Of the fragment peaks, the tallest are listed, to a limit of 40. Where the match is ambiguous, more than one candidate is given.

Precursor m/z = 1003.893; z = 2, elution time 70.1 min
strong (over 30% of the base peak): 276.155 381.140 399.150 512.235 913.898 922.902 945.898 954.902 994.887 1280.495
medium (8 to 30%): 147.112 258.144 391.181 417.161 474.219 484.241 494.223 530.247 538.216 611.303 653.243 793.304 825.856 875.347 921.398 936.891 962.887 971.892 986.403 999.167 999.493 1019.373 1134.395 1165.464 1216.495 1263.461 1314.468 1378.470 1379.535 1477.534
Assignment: EEGTLVDEDKGT(ph)DM(ox)DEK (0.98)
PTMs: phosphorylation on T12 and oxidation on M14 | Molecular formula: C76H124N19O40PS | Share of listed intensity explained: 64% | Cleavages seen: 10 of 16 | Observed mass: 2005.771 Da | Stretches of unproven order: E1-T4, D7-E8, K10-T12
Identified fragments:
y1	147.11
y2-H2O	258.14
y2	276.16
y3	391.18
b4-H2O	399.15
b4	417.16
y4-CH4SO	474.22
b5-H2O	512.24
b5	530.25
y4	538.22
b6-H2O	611.30
y5	653.24
y7-H3PO4	793.30
y15-H3PO4^2	825.86
y8-H3PO4	921.40
parent-H3PO4^2	954.90
parent-CH4SO^2	971.89
parent-H2O^2	994.89
y8	1019.37
y9	1134.40
y10-H3PO4	1165.46
y11-H3PO4	1280.50
y11-CH4SO	1314.47
y11	1378.47
y12	1477.53

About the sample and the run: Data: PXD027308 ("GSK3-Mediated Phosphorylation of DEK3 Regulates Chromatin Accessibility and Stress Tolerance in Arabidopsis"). The sample derives from Arabidopsis thaliana. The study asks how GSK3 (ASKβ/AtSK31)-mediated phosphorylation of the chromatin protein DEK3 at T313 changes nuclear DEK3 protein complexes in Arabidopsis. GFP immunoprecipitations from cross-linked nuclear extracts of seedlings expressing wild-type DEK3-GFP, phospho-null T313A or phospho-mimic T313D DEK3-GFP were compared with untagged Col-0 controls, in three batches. The protease here was trypsin. Setup: Q Exactive, HCD.